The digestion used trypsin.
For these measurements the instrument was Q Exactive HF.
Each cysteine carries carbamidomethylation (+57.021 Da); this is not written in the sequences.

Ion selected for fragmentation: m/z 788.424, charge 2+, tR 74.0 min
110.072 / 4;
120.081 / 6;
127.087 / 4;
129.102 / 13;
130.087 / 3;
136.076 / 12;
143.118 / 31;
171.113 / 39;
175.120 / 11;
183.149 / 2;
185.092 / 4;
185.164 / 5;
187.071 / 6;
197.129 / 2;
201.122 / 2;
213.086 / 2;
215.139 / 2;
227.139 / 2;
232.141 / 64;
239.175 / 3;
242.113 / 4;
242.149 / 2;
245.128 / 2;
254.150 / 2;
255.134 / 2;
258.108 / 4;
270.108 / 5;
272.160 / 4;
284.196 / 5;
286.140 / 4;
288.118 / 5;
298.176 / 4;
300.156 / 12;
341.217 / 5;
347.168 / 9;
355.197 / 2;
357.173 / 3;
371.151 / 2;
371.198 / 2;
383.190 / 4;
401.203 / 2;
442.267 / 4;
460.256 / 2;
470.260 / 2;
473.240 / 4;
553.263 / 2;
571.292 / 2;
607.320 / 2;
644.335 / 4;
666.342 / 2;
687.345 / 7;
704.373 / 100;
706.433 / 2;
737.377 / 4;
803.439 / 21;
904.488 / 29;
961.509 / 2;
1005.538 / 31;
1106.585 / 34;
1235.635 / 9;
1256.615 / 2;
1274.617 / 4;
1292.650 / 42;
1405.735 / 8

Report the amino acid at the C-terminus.
That is arginine (R).

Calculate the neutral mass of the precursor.
Computed: 1574.833 Da. Method: (m/z − 1.00728) × 2.

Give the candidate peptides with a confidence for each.
AVIGETTTVPFLDGR, near certain

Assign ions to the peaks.
m/z 120.08: immonium F
m/z 143.12: a2
m/z 171.11: b2
m/z 175.12: y1
m/z 187.07: int GE
m/z 197.13: int VP
m/z 201.12: int TV
m/z 232.14: y2
m/z 245.13: int PF
m/z 270.11: int GET-H2O
m/z 284.20: b3
m/z 286.14: int LDG
m/z 288.12: int GET
m/z 298.18: int TVP
m/z 300.16: int IGE
m/z 341.22: b4
m/z 347.17: y3
m/z 401.20: int IGET
m/z 442.27: a5
m/z 460.26: y4
m/z 470.26: b5
m/z 473.24: int PFLD
m/z 607.32: y5
m/z 687.35: y6-NH3
m/z 704.37: y6
m/z 803.44: y7
m/z 904.49: y8
m/z 1005.54: y9
m/z 1106.59: y10
m/z 1235.64: y11
m/z 1292.65: y12
m/z 1405.74: y13

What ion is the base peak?
m/z 704.373 is identified as y6, representing the last 6 residues (PFLDGR), charge 1+.

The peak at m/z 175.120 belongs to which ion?
Ion y1 is the peak at m/z 175.120: the last residue (R), charge 1+.

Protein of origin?
Uncharacterized protein (DPMN_194090, A0A9D3Y3I4), residues 72 to 86.

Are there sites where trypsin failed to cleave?
No, none.